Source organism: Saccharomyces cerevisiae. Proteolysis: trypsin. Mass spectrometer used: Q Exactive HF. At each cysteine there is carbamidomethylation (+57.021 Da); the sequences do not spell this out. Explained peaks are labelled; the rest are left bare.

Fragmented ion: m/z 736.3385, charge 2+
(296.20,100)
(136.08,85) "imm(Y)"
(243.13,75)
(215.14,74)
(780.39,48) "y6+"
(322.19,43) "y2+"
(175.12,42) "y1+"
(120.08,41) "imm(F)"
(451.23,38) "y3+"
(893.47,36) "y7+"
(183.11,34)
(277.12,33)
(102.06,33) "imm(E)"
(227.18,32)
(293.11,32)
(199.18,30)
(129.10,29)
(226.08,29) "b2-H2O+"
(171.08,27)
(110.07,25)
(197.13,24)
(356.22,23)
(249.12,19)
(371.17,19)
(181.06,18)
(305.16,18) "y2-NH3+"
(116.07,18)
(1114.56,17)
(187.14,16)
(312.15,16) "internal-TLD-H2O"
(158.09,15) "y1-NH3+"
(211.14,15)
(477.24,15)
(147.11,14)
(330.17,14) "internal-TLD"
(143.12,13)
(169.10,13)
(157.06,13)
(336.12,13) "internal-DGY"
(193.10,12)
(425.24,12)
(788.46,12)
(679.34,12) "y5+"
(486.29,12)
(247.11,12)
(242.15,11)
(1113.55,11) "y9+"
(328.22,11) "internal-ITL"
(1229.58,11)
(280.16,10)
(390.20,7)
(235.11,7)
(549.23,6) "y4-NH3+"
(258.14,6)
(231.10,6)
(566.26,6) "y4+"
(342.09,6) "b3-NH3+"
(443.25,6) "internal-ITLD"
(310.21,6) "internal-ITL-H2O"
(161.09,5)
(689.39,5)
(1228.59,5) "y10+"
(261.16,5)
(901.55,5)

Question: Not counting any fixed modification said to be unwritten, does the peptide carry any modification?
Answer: No.

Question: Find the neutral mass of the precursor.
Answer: The value is 1470.662 Da, the product of (m/z − 1.00728) and 2.

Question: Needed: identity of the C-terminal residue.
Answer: R, arginine.

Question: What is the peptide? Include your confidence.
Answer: {"NEDGYITLDEFR": "99%"}

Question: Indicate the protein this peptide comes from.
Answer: Calcium-binding protein NCS-1 (FRQ1, Q06389), residues 159 to 170.

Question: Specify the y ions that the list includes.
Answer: y1, y2, y3, y4, y5, y6, y7, y9 and y10.

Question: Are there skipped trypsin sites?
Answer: Zero missed sites.